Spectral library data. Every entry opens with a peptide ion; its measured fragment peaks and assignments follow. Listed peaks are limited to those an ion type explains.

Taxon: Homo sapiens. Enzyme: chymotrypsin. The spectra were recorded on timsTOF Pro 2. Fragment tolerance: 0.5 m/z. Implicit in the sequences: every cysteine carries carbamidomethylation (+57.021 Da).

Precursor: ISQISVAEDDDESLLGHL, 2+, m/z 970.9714
311.2/570(b_3-H2O) 326.2/468(y_3) 329.2/858(b_3) 439.3/213(y_4) 442.3/489(b_4)
511.3/582(b_5-H2O) 529.3/344(b_5) 610.4/999(b_6-H2O) 628.4/750(b_6) 629.4/354(b_6 13C)
639.4/703(y_6) 682.3/197(b_7-NH3) 699.4/856(b_7) 700.4/261(b_7 13C) 806.9/199(y_15++)
905.4/189(b_17++ or y_17-H2O++) 962.5/535(prec-H2O++) 963.0/377(prec-NH3++) 1113.5/292(y_10) 1114.5/242(y_10 13C)
1313.5/456(y_12) 1314.6/257(y_12 13C)
Certainty: near certain

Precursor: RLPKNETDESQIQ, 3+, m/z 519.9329
260.2/89(y_2) 270.2/278(b_2) 420.3/111(b_7++) 477.8/207(b_8++) 533.3/101(b_9-H2O++)
542.3/300(b_9++) 576.8/351(b_10-H2O++) 585.8/638(b_10++) 640.8/434(b_11-H2O++) 649.8/999(b_11++)
706.4/217(b_12++) 738.4/182(b_6) 839.5/103(b_7) 954.5/132(b_8) 1083.5/107(b_9)
1170.6/98(b_10) 1171.6/83(b_10 13C) 1298.6/91(b_11)
Certainty: near certain

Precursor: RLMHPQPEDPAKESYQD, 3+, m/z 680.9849
262.1/93(y_2) 382.2/724(b_6++) 469.2/80(y_8++) 495.3/195(b_8++) 510.3/191(a_4)
538.3/999(b_4) 552.8/479(b_9++) 637.0/311(b_11++) 639.8/501(y_11++) 675.3/268(prec-H2O+++)
735.3/85(a_6) 752.4/500(y_13++) 756.4/73(b_13-H2O++) 763.4/593(b_6) 890.4/75(b_15++)
920.4/70(y_8-NH3) 937.4/323(y_8) 938.4/130(y_8 13C) 1104.5/96(b_9) 1278.5/227(y_11)
1279.5/82(y_11 13C)
Certainty: near certain

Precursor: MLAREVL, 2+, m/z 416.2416
217.2/74(a_2) 444.2/165(a_4) 499.3/31(y_4-NH3) 516.3/72(y_4) 569.4/62(y_5-H2O)
573.3/133(a_5) 587.4/999(y_5) 588.4/300(y_5 13C) 601.3/155(b_5) 602.3/77(b_5 13C)
672.4/149(a_6) 700.5/748(y_6) 701.4/28(y_6 13C)
Certainty: very likely
Could also be: MIERGLI (long shot)